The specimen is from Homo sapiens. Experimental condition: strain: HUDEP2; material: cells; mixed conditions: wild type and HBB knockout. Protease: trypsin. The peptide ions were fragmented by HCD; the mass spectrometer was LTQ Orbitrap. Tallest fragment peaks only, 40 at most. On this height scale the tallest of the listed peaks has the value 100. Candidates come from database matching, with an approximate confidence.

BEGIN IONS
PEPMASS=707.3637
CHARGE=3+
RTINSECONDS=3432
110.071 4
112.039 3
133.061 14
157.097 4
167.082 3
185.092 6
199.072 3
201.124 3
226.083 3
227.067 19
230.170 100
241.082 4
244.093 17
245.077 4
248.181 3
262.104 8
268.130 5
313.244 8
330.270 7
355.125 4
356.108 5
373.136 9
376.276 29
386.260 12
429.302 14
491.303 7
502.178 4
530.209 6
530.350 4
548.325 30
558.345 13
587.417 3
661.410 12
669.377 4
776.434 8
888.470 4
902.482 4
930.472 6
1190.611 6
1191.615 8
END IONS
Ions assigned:
ion	m/z
y1 +K[TMT6plex]	376.276
y2 +D	491.303
y3 +G	548.325
y4 +L	661.410
y5 +D	776.434
y9	1190.611
b2 +[Acetyl]-SD	245.077
b3 +Q	373.136
b4 +E	502.178
b6 +AK[TMT6plex]	930.472
b2-H2O	227.067
b3-H2O	355.125
b3-NH3	356.108
a6	902.482
internal PSTED	530.209
internal EAK[TMT6plex]	558.345
cleaved tag	230.170
y9 13C	1191.615
Best hit: [Acetyl]-SDQEAK[TMT6plex]PSTEDLGDK[TMT6plex]
ID confidence: high
Competing matches: none in contention
Modifications: acetylation on the N-terminus, a TMT 6/10/11-plex tag on K6 and a TMT 6/10/11-plex tag on K15 | Chemical formula: C83[13C]8H148N20[15N]2O35 | Monoisotopic mass: 2119.0687 Da | Precursor mass error: +0.3 ppm | Intensity explained: 67% | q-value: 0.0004 | Protein's organism: Homo sapiens | Observed mass: 2119.069 Da | Stretches of unproven order: S1-D2, A5-K6, P7-E10